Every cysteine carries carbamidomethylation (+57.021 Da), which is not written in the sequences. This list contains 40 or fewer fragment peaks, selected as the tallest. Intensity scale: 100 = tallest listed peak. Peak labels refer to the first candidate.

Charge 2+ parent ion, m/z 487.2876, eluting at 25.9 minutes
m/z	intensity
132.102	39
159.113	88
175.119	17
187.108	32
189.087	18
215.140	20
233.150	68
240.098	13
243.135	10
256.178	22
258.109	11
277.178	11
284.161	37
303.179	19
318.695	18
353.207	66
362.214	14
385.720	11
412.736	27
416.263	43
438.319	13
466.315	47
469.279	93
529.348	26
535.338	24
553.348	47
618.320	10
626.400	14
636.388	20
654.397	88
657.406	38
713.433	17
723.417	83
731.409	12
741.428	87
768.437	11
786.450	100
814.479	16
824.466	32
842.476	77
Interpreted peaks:
m/z 132.102: y1+ +L
m/z 233.150: y2+ +T
m/z 256.178: b2+ +RV
m/z 466.315: b4+ +PI
m/z 553.348: b5+ +S
m/z 277.178: b5++
m/z 654.397: b6+ +T
m/z 741.428: b7+ +S
m/z 842.476: b8+ +T
m/z 215.140: y2-H2O+
m/z 535.338: b5-H2O+
m/z 636.388: b6-H2O+
m/z 318.695: b6-H2O++
m/z 723.417: b7-H2O+
m/z 362.214: b7-H2O++
m/z 824.466: b8-H2O+
m/z 412.736: b8-H2O++
m/z 438.319: a4+
m/z 626.400: a6+
m/z 713.433: a7+
m/z 814.479: a8+
m/z 189.087: int(ST)
Hits:
1. RVPISTSTL (99%)
Modifications: none
Elemental formula: C42H76N12O14
Calculated mass: 972.5604 Da
Backbone bonds with an ion: 6 of 8
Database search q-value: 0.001
Organism: Ferrimicrobium acidiphilum
Precursor neutral mass: 972.561 Da

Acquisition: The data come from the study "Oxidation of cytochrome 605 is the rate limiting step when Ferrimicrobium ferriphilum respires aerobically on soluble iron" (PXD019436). Sample from Ferrimicrobium acidiphilum DSM 19497. The sample: strain: DSM 19497; material: cells. Proteolysis was carried out with trypsin. Recorded with HCD fragmentation (instrument: Orbitrap Fusion).